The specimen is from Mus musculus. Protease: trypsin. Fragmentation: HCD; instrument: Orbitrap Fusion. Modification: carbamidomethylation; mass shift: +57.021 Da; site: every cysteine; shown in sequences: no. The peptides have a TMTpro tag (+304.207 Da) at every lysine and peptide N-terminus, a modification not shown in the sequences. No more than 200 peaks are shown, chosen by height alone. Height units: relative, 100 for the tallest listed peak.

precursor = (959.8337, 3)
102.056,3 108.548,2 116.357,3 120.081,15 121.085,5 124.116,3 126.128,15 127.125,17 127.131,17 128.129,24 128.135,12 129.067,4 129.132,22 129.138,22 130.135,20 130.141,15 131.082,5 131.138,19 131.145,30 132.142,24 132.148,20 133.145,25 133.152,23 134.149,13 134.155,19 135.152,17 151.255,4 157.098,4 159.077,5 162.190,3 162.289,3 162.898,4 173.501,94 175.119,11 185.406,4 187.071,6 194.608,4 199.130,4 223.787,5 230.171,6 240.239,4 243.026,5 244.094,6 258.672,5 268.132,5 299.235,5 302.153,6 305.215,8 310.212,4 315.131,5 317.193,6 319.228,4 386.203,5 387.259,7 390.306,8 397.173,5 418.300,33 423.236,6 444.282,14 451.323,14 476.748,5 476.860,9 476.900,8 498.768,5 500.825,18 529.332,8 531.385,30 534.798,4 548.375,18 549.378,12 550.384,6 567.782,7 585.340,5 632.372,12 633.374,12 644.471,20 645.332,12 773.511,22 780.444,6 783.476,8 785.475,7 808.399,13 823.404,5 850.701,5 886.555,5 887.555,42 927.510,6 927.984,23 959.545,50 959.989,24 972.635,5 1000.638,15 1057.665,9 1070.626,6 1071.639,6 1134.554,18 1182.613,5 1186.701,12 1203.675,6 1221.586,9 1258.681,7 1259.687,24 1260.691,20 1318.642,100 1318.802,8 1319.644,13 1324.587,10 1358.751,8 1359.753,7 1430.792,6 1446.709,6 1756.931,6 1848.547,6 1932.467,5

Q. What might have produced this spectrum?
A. ILLENLGEASSQPSPTQYAQEAAR [99%]

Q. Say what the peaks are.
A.
imm(E)	102.056
reporter ion	126.128
reporter ion	127.125
reporter ion	127.131
reporter ion	128.129
reporter ion	128.135
reporter ion	129.132
reporter ion	129.138
reporter ion	130.135
reporter ion	130.141
AS-CO internal	131.082
reporter ion	131.138
reporter ion	131.145
reporter ion	132.142
reporter ion	132.148
reporter ion	133.145
reporter ion	133.152
reporter ion	134.149
reporter ion	134.155
reporter ion	135.152
AS internal	159.077
y(1)	175.119
GE internal	187.071
EN internal	244.094
tag ion	305.215
y(3)	317.193
a(1)	390.306
b(1)	418.300
b(2)	531.385
y(10)++	567.782
b(3)	644.471
y(6)	645.332
b(4)	773.511
y(7)	808.399
b(5)	887.555
b(6)	1000.638
b(7)	1057.665
y(10)	1134.554
b(8)	1186.701
y(11)	1221.586
y(12)	1318.642
y(12) M+1	1319.644
y(13)	1446.709

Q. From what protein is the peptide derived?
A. Intermembrane lipid transfer protein VPS13C (Vps13c, Q8BX70), residues 1878 to 1901.